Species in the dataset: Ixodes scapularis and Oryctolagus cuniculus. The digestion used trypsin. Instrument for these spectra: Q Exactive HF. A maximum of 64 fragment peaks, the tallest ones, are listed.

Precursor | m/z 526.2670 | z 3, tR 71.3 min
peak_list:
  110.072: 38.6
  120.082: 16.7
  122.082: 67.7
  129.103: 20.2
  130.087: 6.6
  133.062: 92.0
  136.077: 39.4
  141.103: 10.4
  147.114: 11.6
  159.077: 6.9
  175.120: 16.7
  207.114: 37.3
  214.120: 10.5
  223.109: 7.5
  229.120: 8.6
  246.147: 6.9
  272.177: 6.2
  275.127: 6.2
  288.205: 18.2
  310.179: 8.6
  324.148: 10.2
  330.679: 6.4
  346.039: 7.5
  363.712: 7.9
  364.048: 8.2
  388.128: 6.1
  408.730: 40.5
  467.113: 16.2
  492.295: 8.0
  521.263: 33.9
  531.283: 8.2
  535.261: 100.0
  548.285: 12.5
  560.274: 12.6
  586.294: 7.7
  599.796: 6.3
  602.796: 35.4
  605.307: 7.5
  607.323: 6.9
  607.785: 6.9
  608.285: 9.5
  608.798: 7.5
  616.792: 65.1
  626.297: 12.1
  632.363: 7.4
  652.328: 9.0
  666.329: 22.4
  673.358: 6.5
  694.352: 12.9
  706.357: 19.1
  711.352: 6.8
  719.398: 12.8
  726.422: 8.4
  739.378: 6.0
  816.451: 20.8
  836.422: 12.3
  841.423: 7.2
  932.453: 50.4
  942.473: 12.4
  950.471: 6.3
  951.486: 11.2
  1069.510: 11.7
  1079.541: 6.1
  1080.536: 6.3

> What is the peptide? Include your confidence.
1. YRLDGTPEHYVIN: very strong

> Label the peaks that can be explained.
535.261 is b9++, 133.062 is y1, 616.792 is b10++, 932.453 is b8, 136.077 is imm Y, 110.072 is imm H, 666.329 is b11++, 706.357 is b6, 548.285 is b4, 626.297 is internal-PEHYV, 1069.510 is b9, 608.285 is b10-NH3++, 229.120 is y2-NH3, 605.307 is b5, 159.077 is internal-GT, 246.147 is y2, 607.785 is b10-H2O++, 739.378 is internal-PEHYVI